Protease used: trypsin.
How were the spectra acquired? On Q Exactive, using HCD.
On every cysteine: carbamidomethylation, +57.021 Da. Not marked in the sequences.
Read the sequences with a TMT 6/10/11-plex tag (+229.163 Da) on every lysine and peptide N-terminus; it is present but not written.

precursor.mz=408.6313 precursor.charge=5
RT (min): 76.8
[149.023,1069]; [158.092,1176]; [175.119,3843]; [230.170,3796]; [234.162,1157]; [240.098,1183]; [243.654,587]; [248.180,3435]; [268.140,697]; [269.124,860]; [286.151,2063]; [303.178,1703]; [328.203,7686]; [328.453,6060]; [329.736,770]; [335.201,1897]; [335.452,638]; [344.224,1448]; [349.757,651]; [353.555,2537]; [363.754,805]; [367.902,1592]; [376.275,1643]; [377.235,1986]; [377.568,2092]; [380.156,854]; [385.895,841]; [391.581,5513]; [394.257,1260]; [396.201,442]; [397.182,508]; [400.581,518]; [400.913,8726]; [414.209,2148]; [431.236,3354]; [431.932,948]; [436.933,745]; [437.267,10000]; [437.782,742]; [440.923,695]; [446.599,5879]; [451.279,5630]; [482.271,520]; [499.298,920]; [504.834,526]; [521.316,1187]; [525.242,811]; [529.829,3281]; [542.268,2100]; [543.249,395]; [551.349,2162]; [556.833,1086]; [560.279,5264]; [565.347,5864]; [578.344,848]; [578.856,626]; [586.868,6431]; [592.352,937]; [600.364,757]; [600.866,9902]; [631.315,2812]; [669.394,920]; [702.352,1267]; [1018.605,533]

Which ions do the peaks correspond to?
175.119  y1+
303.178  y2+
431.236  y3+
560.279  y4+
631.315  y5+
702.352  y6+
529.829  b4++
353.555  b4+++
565.347  b5++
377.235  b5+++
600.866  b6++
400.913  b6+++
669.394  b7++
446.599  b7+++
158.092  y1-NH3+
286.151  y2-NH3+
414.209  y3-NH3+
542.268  y4-H2O+
543.249  y4-NH3+
363.754  b2-NH3++
521.316  b4-NH3++
556.833  b5-NH3++
592.352  b6-NH3++
230.170  whole tag
377.568  b5+++ 13C

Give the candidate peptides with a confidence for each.
1. RKWEAAHAAEQQR 0.99

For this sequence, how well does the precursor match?
Computed m/z 408.6318, giving -1.2 ppm error.

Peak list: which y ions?
y1, y2, y3, y4, y5 and y6.